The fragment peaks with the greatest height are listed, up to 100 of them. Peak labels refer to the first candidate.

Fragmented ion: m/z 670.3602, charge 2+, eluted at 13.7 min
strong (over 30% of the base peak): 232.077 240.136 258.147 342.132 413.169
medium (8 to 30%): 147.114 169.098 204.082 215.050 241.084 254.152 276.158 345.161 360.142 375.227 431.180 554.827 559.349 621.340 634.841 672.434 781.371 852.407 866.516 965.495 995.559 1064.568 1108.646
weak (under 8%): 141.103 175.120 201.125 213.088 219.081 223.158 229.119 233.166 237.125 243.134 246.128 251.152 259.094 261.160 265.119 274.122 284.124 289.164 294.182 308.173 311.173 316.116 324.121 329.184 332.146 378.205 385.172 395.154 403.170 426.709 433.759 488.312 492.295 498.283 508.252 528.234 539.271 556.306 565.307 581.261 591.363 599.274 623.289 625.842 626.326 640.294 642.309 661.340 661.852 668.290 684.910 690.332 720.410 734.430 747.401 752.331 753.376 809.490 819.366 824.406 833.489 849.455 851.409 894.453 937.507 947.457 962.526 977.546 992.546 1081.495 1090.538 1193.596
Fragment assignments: y1 147.114; y2 276.158; y3 375.227; y4 488.312; y5 559.349; y6 672.434; y7 809.490; y8 866.516; y8++ 433.759; y9 995.559; y9++ 498.283; y10 1108.646; y10++ 554.827; y11++ 634.841; b2 232.077; b3 345.161; b6 668.290; b7 781.371; b8 852.407; b8++ 426.709; b9 965.495; b10 1064.568; b11 1193.596; y2-H2O 258.147; y9-H2O 977.546; y11-H2O++ 625.842; y11-NH3++ 626.326; a2 204.082; a6 640.294; a7 753.376; precursor-NH3++ 661.852; internal VE-CO 201.125; internal HL-CO 223.158; internal VE 229.119; internal LE 243.134; internal C(cam)L-CO 246.128; internal HL 251.152; internal C(cam)L 274.122; internal GHL 308.173; internal C(cam)LE 403.170
Possible sequences: {"AC(cam)LEGHLAIVEK": "99%"}
Modified residues: carbamidomethylation on C2 | Mass error: +6.9 ppm | Explained intensity: 45% | Backbone bonds with an ion: 11 of 11 | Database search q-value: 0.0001 | Measured neutral mass: 1338.706 Da

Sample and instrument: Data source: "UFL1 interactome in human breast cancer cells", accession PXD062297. This sample is of Homo sapiens origin. The sample: strain: MDA-MB-231; material: cells; genotype: stable expression of Flag-UFL1; treatment: MG132; anti-Flag pull-down of Flag-UFL1; time: 6 h MG132; extract: anti-Flag immunoprecipitate, in-gel tryptic digest. Proteolysis: trypsin. The instrument in this experiment was Q Exactive; ions were fragmented by HCD.